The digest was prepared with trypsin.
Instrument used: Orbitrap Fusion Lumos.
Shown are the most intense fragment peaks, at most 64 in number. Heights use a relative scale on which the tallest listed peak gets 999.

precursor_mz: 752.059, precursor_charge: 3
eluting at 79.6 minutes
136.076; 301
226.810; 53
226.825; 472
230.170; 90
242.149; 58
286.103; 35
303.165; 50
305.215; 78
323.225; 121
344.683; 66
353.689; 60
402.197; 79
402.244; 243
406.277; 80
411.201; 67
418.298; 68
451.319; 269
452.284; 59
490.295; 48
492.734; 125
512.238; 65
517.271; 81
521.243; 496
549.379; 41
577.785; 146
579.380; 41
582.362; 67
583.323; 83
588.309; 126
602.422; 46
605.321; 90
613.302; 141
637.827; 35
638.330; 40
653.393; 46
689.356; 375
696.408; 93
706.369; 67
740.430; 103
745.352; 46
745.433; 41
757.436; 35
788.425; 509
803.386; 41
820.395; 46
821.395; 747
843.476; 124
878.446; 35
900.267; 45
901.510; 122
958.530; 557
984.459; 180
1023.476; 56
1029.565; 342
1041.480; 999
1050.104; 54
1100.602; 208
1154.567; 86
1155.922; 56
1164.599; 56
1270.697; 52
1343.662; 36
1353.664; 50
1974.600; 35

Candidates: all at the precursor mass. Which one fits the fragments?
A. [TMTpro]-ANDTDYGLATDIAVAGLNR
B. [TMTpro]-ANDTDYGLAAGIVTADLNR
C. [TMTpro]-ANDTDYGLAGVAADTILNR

Answer: B

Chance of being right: 99%
Peak annotations:
136.076  immonium Y
242.149  int GLA
305.215  whole tag
402.244  y3
490.295  b2
517.271  y4
588.309  y5
605.321  b3
689.356  y6
706.369  b4
788.425  y7
803.386  b5-H2O
821.395  b5
901.510  y8
958.530  y9
984.459  b6
1023.476  b7-H2O
1029.565  y10
1041.480  b7
1100.602  y11
1154.567  b8
1353.664  b11